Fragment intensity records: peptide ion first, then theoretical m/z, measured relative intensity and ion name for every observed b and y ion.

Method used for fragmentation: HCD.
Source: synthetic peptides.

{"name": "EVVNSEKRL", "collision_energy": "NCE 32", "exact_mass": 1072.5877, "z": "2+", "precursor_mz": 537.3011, "mz": [746.416,845.484,423.246,229.118,632.373,471.754,416.298,373.711,472.780,545.341,288.203,328.187,132.102], "intensity": [100,92,46,42,38,22,19,18,9,7,5,5,4], "annotation": ["y6","y7","y7++","b2","y5","b8++","y3","y6++","y8++","y4","y2","b3","y1"]}

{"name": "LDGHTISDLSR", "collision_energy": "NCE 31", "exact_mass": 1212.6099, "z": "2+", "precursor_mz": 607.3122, "mz": [791.426,690.378,577.294,375.235,493.257,550.770,464.746,423.199,524.246,175.119,985.506,490.262,637.330,839.389,229.118,262.151,928.485,1100.533], "intensity": [100,57,44,34,32,30,25,19,17,9,8,7,6,6,5,4,4,4], "annotation": ["y7","y6","y5","y3","y9++","y10++","y8++","b4","b5","y1","y9","y4","b6","b8","b2","y2","y8","y10"]}

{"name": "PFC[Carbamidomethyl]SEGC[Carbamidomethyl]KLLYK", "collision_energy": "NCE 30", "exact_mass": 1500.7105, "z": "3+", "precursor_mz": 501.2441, "mz": [147.113,629.302,702.836,310.176,423.260,1097.566,540.236,881.491,536.344,245.128,549.287,405.159,441.249,664.439,1010.534,596.778,838.286,412.739], "intensity": [100,71,58,32,26,20,16,16,15,14,14,9,9,8,5,4,4,3], "annotation": ["y1","y10++","y11++","y2","y3","y9","b9++","y7","y4","b2","y9++","b3","y7++","y5","y8","b10++","b7","y6++"]}

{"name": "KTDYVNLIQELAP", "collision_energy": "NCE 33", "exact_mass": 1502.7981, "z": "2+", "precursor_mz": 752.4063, "mz": [116.071,947.520,187.108,1204.621,834.436,1075.578,602.814,721.352,538.293,607.309,417.721,474.263,361.179,508.240,1317.705,694.875,1388.742], "intensity": [100,43,35,35,34,14,13,12,11,9,8,8,5,5,5,4,3], "annotation": ["y1","b8","y2","b10","b7","b9","b10++","b6","b9++","b5","b7++","b8++","b6++","b4","b11","b12++","b12"]}

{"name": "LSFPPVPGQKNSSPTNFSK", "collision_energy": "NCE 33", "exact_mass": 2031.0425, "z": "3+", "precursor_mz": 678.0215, "mz": [842.936,696.349,794.410,693.357,1391.691,201.123,867.421,981.464,234.145,780.389,381.213,745.884,147.113,916.471,495.256,959.987,347.182,596.304,1109.559,555.283], "intensity": [100,88,29,24,18,14,12,12,9,8,7,7,6,6,4,4,2,2,2,1], "annotation": ["y16++","y13++","y15++","y6","y13","b2","y8","y9","y2","y7","y3","y14++","y1","y17++","y4","y18++","y6++","y5","y10","y10++"]}

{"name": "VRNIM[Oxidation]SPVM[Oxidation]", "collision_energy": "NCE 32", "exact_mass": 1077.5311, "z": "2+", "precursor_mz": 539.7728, "mz": [166.053,717.371,913.492,265.122,630.339,362.174,449.206,483.304,315.673,359.189,370.220,407.716,814.424,256.177], "intensity": [100,39,38,27,19,13,7,7,4,4,3,3,3,1], "annotation": ["y1","b6","b8","y2","b5","y3","y4","b4","b5++","b6++","b3","b7++","b7","b2"]}

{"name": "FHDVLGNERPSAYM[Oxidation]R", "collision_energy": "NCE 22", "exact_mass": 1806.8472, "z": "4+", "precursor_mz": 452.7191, "mz": [598.777,499.230,570.267,513.245,400.162,448.724,612.314,485.218,285.135,322.154,556.255,662.326,669.336,243.112,399.521,306.661,380.514,437.215,626.807,655.320,175.119,278.631,335.171], "intensity": [100,59,34,20,15,8,8,7,5,5,4,4,4,3,3,2,2,2,2,2,1,1,1], "annotation": ["y10++","b4","y9++","y8++","b3","y7++","b5","y3","b2","y2","y4","b12++","b6","y3++","y10+++","b5++","y9+++","y11+++","b11++","y11++","y1","y4++","b6++"]}

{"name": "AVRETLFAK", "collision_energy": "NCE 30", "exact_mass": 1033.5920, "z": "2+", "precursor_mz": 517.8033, "mz": [147.113,817.457,888.494,218.150,670.388,365.218,557.304,171.113], "intensity": [100,94,89,72,61,22,11,6], "annotation": ["y1","b7","b8","y2","b6","y3","b5","b2"]}

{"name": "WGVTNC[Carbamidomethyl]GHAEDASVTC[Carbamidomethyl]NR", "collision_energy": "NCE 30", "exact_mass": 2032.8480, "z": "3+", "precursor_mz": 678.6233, "mz": [846.347,924.392,244.108,550.240,736.341,807.378,922.405,1122.484,795.823,649.309,1051.447,895.881,738.801,449.193,630.275,175.119,343.176,225.100,558.267,1316.565], "intensity": [100,87,82,70,40,39,38,36,35,31,29,28,24,22,21,15,15,5,4,4], "annotation": ["y15++","y17++","b2","y4","y6","y7","y8","y10","y14++","y5","y9","y16++","y13++","y3","y11++","y1","b3","y3++","b5","y12"]}

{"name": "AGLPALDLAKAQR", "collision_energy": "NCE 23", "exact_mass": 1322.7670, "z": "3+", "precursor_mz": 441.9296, "mz": [541.819,242.150,493.293,457.775,626.872,343.719,374.215,573.347,598.362,129.066,502.310], "intensity": [100,7,6,4,4,2,2,2,2,1,1], "annotation": ["y10++","b3","y9++","y8++","y12++","y6++","y3","y5","y11++","b2","y4"]}

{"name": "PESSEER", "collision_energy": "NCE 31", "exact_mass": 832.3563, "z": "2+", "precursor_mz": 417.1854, "mz": [607.268,736.311,227.103,304.162,175.119,520.236,314.135,433.204], "intensity": [100,83,24,19,16,11,4,3], "annotation": ["y5","y6","b2","y2","y1","y4","b3","y3"]}

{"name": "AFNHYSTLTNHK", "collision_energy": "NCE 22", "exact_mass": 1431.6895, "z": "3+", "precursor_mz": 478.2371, "mz": [607.799,499.262,681.333,821.358,612.346,550.778,219.113,306.677,713.394,250.135,357.201,482.248,720.310,398.215,633.278,800.426,963.489,147.113,411.182,284.172,360.659,400.717,470.215,643.799,934.442,518.248], "intensity": [100,68,32,26,25,17,15,15,12,9,9,9,9,8,5,5,5,4,4,2,2,2,2,2,2,1], "annotation": ["y10++","y4","y11++","b7","y5","y9++","b2","y5++","y6","y4++","y6++","y8++","b6","y3","b5","y7","y8","y1","b7++","y2","b6++","y7++","b4","b11++","b8","b9++"]}